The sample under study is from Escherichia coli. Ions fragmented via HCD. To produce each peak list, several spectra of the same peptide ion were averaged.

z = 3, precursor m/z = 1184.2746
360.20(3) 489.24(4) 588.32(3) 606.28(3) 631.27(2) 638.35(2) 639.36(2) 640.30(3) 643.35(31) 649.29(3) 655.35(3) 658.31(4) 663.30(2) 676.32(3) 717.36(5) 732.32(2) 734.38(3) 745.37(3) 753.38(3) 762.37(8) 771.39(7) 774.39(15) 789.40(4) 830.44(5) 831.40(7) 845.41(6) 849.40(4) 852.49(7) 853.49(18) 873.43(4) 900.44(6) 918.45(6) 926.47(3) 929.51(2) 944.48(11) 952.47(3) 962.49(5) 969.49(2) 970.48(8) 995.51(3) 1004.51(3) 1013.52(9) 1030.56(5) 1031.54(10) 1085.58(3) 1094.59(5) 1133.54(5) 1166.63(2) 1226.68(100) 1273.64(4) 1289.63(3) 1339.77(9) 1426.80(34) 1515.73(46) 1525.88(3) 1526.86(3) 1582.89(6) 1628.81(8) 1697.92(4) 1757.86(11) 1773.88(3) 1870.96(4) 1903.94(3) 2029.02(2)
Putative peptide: TTDVTGTIELPEGVEMVMPGDN[Deamidated]IKMVVTLIHPI
Confidence: 60%
Other candidates: none found
Peak annotations: 676.32 = b7; 789.40 = b8; 918.45 = b9; 1031.54 = b10; 1903.94 = b18; 658.31 = b7-H2O; 771.39 = b8-H2O; 900.44 = b9-H2O; 1013.52 = b10-H2O